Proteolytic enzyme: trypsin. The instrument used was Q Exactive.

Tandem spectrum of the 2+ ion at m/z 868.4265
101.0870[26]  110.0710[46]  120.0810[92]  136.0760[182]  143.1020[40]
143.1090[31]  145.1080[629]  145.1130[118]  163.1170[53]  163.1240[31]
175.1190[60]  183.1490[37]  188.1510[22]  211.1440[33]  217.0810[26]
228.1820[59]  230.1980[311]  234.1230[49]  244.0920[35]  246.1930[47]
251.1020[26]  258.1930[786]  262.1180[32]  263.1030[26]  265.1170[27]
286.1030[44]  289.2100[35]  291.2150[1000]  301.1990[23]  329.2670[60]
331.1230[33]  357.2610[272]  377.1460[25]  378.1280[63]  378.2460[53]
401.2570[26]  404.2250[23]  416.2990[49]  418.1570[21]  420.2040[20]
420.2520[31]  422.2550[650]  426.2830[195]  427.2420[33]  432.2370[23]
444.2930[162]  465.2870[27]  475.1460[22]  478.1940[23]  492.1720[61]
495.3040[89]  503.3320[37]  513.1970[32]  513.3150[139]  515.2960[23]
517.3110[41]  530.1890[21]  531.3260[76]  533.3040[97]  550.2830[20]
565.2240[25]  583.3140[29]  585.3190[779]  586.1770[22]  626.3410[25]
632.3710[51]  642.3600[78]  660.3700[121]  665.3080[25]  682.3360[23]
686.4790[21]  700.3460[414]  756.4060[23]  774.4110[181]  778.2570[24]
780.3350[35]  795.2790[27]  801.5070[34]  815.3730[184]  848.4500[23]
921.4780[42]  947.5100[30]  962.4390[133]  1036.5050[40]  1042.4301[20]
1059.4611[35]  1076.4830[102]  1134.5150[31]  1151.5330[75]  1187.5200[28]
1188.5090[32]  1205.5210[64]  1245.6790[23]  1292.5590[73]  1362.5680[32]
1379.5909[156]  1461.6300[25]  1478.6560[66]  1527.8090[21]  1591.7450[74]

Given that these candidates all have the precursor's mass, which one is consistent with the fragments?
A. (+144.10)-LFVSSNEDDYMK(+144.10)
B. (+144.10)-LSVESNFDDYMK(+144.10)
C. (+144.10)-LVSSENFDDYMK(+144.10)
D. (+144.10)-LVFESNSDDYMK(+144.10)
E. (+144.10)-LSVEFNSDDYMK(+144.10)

Result: C, (+144.10)-LVSSENFDDYMK(+144.10). In terms of matched b and y ions, the counts are 10 for A, 16 for B, 20 for C, 12 for D and 12 for E.

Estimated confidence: firm, 99%
What each peak is:
120.08 → imm(F)
136.08 → imm(Y)
145.11 → tag ion
217.08 → internal SE
230.20 → a1
234.12 → internal NF-28
244.09 → internal EN
258.19 → b1
262.12 → internal NF
263.10 → internal FD
291.22 → y1
329.27 → a2
331.12 → internal SEN
357.26 → b2
377.15 → internal NFD
378.13 → internal FDD
416.30 → a3
418.16 → internal SSEN
422.26 → y2
426.28 → b3-18
444.29 → b3
478.19 → internal SENF
492.17 → internal NFDD
503.33 → a4
513.32 → b4-18
531.33 → b4
585.32 → y3
632.37 → a5
642.36 → b5-18
660.37 → b5
682.34 → y4-18
700.35 → y4
756.41 → b6-18
774.41 → b6
815.37 → y5
921.48 → b7
962.44 → y6
1036.51 → b8
1059.46 → y7-17
1076.48 → y7
1134.52 → b9-17
1151.53 → b9
1187.52 → y8-18
1188.51 → y8-17
1205.52 → y8
1292.56 → y9
1362.57 → y10-17
1379.59 → y10
1461.63 → y11-17
1478.66 → y11